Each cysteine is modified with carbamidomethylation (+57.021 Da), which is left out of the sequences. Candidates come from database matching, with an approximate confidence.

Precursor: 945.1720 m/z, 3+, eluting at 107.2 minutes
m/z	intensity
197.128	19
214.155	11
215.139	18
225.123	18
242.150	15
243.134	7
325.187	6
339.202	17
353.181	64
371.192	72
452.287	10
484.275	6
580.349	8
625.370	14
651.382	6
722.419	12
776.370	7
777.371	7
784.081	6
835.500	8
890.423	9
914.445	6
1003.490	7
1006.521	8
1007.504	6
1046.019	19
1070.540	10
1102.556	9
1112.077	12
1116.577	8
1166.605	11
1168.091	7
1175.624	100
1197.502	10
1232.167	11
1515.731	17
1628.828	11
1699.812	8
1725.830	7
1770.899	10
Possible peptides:
  EIQIPIQLQAAISEEKQSSDHIDLK | 0.90
PTMs: none; Chemical formula: C123H205N33O43; Source protein: Glycosyltransferase (BATR1942_14760, A0ABM5M178); Protein positions: 387-411; Protein's organism: Bacillus atrophaeus; Measured neutral mass: 2832.494 Da; Order taken from the database: E1-I2, P5-I6, L8-Q9, S13-Q17, S18-D20, H21-K25
Annotated peaks:
197.128	19	n/a
214.155	11	internal IQ-CO
215.139	18	a2
225.123	18	b2-H2O
242.150	15	internal IQ
243.134	7	b2
325.187	6	n/a
339.202	17	internal QIP
353.181	64	b3-H2O
371.192	72	b3
452.287	10	internal IQIP
484.275	6	b4
580.349	8	internal PIQLQ
625.370	14	y5
651.382	6	internal PIQLQA
722.419	12	n/a
776.370	7	n/a
777.371	7	n/a
784.081	6	n/a
835.500	8	n/a
890.423	9	n/a
914.445	6	y8
1003.490	7	n/a
1006.521	8	y18^2+
1007.504	6	n/a
1046.019	19	n/a
1070.540	10	y19^2+
1102.556	9	n/a
1112.077	12	n/a
1116.577	8	n/a
1166.605	11	y21-H2O^2+
1168.091	7	n/a
1175.624	100	y21^2+
1197.502	10	n/a
1232.167	11	y22^2+
1515.731	17	y13
1628.828	11	y14
1699.812	8	n/a
1725.830	7	n/a
1770.899	10	y16

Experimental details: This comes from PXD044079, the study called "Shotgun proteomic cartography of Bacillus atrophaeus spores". The sample was taken from Bacillus atrophaeus ATCC 9372. Shotgun proteomics was used to catalogue the proteome of Bacillus atrophaeus spores, a biological indicator used to test decontamination procedures. Four spore protein samples were analysed. The sample: strain: ATCC 9372; material: spores; extract: SDS-PAGE single band, trypsin digest. Peptides were generated by digestion with trypsin. MS/MS acquired on Q Exactive HF.